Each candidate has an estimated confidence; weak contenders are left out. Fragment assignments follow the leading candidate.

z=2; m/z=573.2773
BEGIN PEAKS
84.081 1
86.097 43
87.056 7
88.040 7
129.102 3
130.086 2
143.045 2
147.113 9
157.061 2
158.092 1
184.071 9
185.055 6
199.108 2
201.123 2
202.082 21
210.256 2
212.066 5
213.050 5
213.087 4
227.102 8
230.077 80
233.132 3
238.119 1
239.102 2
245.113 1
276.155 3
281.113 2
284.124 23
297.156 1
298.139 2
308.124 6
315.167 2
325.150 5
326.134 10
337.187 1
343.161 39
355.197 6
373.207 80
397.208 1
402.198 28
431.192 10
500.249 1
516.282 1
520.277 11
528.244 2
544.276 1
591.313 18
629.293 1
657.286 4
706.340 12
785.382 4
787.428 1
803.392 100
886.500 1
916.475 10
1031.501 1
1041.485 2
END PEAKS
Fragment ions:
immonium K-NH3 84.081
immonium L/I 86.097
a1 87.056
immonium D 88.040
y1-H2O 129.102
y1-NH3 130.086
y1 147.113
int(PE-CO) 199.108
a2 202.082
b2-H2O 212.066
b2-NH3 213.050
int(PD) 213.087
int(PE) 227.102
b2 230.077
y2 276.155
int(PDA) 284.124
a3 315.167
b3-H2O 325.150
b3-NH3 326.134
b3 343.161
y3-H2O 355.197
y3 373.207
int(LPDA) 397.208
y7^2+ 402.198
int(PDAF) 431.192
y4 520.277
int(PDAFP) 528.244
y5 591.313
int(PDAFPE) 657.286
y6 706.340
y7-H2O 785.382
y7 803.392
y8 916.475
y9 1031.501
Candidates:
1. NDLPDAFPEK	99%
Modified residues: none
Chemical formula: C51H76N12O18
Intensity explained: 92%
Cleavages seen: 9 of 9
From protein: NADH-quinone oxidoreductase subunit D (nuoD, A0A2K5AP99)
Organism: Candidatus Nitrosocaldus

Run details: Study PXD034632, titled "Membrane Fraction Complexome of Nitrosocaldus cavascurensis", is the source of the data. Sample species: Candidatus Nitrosocaldus cavascurensis. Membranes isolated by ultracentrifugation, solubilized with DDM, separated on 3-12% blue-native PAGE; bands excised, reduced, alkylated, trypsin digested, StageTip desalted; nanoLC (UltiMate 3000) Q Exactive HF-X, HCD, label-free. Recorded for this sample: material: cell membrane fraction; medium: freshwater medium with 1 mM ammonium chloride and 1 mM pyruvate; setting: bioreactor batch culture at 68 °C, pH 7.0; extract: n-dodecyl-beta-D-maltoside solubilized membrane proteins, blue-native PAGE gel bands. Digestion of the proteins employed trypsin. Where isotope peaks gave a fragment's charge, it was converted to its singly charged m/z.